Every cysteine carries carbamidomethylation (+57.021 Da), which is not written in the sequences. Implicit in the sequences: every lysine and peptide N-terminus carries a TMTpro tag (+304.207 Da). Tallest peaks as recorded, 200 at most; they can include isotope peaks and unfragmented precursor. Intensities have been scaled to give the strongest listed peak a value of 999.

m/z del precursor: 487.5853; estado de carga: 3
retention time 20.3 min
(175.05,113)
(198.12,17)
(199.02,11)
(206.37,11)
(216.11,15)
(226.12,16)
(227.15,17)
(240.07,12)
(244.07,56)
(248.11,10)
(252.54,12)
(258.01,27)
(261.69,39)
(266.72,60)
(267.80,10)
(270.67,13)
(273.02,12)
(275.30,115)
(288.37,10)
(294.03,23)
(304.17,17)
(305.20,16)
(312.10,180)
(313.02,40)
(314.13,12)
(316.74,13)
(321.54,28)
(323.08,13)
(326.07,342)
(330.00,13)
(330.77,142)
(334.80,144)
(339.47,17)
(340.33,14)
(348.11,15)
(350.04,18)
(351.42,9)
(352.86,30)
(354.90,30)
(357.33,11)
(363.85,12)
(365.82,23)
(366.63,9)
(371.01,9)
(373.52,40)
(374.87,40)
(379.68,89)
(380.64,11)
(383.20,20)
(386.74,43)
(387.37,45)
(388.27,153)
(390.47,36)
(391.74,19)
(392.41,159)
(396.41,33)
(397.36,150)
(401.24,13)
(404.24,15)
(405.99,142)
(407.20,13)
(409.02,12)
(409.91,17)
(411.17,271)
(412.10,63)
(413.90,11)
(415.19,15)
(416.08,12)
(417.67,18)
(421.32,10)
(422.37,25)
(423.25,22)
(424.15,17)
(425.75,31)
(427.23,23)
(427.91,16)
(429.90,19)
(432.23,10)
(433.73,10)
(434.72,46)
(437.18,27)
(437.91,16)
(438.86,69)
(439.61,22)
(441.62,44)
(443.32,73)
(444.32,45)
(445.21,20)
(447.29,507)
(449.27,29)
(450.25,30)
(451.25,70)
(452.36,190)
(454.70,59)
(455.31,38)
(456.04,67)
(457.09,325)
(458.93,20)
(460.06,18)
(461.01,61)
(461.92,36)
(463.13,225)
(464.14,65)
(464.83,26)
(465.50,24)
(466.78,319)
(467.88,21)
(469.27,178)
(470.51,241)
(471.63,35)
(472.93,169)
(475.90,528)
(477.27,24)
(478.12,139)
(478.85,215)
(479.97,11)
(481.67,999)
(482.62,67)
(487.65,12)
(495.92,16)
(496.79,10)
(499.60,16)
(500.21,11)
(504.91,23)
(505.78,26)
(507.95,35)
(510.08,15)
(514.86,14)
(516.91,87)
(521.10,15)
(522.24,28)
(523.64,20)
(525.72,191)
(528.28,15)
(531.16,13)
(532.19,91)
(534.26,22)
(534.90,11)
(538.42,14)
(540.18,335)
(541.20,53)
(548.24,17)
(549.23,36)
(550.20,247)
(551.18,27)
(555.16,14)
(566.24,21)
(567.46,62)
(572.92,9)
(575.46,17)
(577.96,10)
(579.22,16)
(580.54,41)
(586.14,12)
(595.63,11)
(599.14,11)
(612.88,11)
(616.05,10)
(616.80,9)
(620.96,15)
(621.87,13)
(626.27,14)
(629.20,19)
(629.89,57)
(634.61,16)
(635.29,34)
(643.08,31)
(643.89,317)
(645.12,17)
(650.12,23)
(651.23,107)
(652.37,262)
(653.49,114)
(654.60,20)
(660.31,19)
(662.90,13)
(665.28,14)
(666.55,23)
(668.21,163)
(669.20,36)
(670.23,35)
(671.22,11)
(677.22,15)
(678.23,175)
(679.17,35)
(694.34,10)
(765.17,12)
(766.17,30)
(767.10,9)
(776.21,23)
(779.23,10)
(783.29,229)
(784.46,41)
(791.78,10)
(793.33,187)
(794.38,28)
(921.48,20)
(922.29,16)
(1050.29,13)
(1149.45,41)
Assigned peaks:
precursor-H2O+++ 481.67
y7-H2O++ 447.29
y5-H2O++ or y5-NH3++ 326.07
y4+ 540.18
b9++ 643.89
y3+ 411.17
b3+ 550.20
y6+ 783.29
b2+ 463.13
b7++ 525.72
b6-H2O++ 452.36
b5+ 793.33
y2+ 312.10
b4+ 678.23
y5+ 668.21
y6++ 392.41
b5-H2O++ 388.27
b5++ 397.36
y5++ 334.80
y1+ 175.05
y5-NH3+ 651.23
b3-H2O+ 532.19
b7-H2O++ 516.91
b2+ isotope 464.14
y3+ isotope 412.10
y4+ isotope 541.20
y6+ isotope 784.46
b8+ 1149.45
y5+ isotope 669.20
b4+ isotope 679.17
b5+ isotope 794.38
b3+ isotope 551.18
y2-H2O+ 294.03
Sequences that fit:
- TGSQDQEVHR: 99%
Theoretical neutral mass: 1459.7340 Da | Error: +0.0 ppm | Matched intensity: 48% | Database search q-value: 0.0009 | Source protein: Endoglin (ENG, P17813) | Taxon: Homo sapiens | Order not shown by the fragments: T1-G2

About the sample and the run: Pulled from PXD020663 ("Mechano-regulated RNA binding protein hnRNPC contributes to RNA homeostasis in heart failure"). The analysed material came from Homo sapiens. FASP tryptic digestion, TMTpro 16-plex or TMT 10-plex labelling, basic reversed-phase prefractionation into 10 concatenated fractions, nanoLC on C18 Orbitrap Fusion Lumos, data-dependent SPS-MS3 reporter quantitation. Proteolysis was carried out with trypsin. The measurements used Orbitrap Fusion Lumos as the mass spectrometer and CID for fragmentation. Fragment masses are of low resolution, good to about 0.5 m/z.